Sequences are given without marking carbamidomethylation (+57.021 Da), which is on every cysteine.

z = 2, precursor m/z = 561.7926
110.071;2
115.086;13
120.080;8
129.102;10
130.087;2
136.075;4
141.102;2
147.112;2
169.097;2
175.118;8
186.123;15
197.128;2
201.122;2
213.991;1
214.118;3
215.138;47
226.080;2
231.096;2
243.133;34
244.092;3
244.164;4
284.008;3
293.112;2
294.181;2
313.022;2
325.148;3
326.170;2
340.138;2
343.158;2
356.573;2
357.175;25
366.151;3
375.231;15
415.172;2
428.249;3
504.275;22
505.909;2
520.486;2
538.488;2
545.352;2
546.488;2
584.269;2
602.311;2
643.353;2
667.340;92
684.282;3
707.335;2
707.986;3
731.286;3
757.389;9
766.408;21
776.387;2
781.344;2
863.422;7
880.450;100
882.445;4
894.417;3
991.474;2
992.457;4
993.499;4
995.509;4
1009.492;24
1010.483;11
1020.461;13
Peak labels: 880.450 is y7, 667.340 is y5, 215.138 is a2, 243.133 is b2, 357.175 is b3, 1009.492 is y8, 504.275 is y4, 766.408 is y6, 186.123 is internal NV-CO, 375.231 is y3, 175.118 is y1, 863.422 is y7-NH3, 992.457 is y8-NH3, 136.075 is immonium Y, 244.092 is internal EN, 214.118 is internal NV, 325.148 is internal ENV-H2O, 991.474 is y8-H2O, 201.122 is internal SI, 293.112 is internal YE, 343.158 is internal ENV, 226.080 is internal EN-H2O
Potential peptides:
1. LENVYESIR (confidence 0.99)
Modifications: none
Precursor error: -0.9 ppm
From protein: Lck-interacting transmembrane adapter 1 (LIME1, Q9H400)
Residues: 250-258
Neutral mass: 1121.571 Da

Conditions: Sample species: Homo sapiens. The peptide ions were fragmented by HCD.